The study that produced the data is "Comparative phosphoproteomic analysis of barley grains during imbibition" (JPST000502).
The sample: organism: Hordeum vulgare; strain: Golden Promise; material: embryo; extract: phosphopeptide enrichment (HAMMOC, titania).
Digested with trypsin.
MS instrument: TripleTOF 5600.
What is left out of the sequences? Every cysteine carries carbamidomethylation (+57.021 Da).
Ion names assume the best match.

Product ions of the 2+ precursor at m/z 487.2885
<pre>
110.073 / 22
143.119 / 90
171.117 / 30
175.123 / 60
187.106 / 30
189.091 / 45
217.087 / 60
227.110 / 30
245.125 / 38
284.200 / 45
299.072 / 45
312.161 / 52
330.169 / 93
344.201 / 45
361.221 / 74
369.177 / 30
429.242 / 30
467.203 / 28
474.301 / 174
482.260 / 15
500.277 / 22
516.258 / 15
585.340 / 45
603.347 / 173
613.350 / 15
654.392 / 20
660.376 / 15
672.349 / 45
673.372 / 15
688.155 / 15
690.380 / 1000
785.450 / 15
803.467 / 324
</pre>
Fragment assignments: 690.380 y6, 803.467 y7, 474.301 y4, 603.347 y5, 330.169 internal ISE, 143.119 a2, 361.221 y3, 284.200 b3, 585.340 y5-H2O, 245.125 y2-NH3, 500.277 b5, 482.260 b5-H2O, 613.350 b6, 785.450 y7-H2O
Top candidate: GLISEIVSR
Probability: 0.99
Bonds covered: 5 of 8
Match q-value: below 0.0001
Measured neutral mass: 972.562 Da
Order not fixed by the main ion series: G1-L2, V7-R9